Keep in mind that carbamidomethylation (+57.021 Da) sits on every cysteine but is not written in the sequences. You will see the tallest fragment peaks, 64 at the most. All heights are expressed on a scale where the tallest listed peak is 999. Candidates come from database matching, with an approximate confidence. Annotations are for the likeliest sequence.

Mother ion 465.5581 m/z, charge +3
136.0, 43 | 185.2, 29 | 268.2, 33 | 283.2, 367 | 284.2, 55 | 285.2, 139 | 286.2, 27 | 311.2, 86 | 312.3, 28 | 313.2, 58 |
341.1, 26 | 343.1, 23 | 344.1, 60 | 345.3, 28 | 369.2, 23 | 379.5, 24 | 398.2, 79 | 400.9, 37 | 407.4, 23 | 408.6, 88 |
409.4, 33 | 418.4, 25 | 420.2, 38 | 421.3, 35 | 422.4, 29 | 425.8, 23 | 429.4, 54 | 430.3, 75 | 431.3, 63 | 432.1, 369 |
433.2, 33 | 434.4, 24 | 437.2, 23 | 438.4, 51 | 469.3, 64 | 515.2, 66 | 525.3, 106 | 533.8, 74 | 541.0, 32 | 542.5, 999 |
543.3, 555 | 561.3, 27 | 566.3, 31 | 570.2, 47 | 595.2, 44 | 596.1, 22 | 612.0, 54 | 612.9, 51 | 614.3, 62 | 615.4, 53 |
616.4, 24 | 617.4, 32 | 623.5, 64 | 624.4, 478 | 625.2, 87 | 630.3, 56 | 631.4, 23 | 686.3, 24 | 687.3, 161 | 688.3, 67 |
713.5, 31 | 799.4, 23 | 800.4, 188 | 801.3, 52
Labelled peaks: y4 515.2; y5 +D 630.3; y6 +G 687.3; y6^2+ 344.1; y7 +L 800.4; y9^2+ +FH 542.5; y10^2+ +Y 624.4; b2 +FY 311.2; b4 +FH 595.2; a2 283.2; immonium Y 136.0; b4 13C 596.1; y5 13C 631.4; y6 13C 688.3; y7 13C 801.3
Best match: FYFHLGDAMQR[Label:13C(6)15N(4)] (99%)
Modified residues: a heavy SILAC label on R11 | Theoretical neutral mass: 1393.6477 Da | Source protein: Aspartyl/asparaginyl beta-hydroxylase (ASPH, Q12797) | Neutral mass: 1393.652 Da | Residues the ladder does not order: F3-H4, A8-R11

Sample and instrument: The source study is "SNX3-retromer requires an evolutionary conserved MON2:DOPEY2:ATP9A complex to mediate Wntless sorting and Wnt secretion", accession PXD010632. The analysed material came from Homo sapiens. For digestion, trypsin was used. The spectra come from LTQ Orbitrap Velos, and fragmentation was by CID. Fragment masses are of low resolution, good to about 0.5 m/z.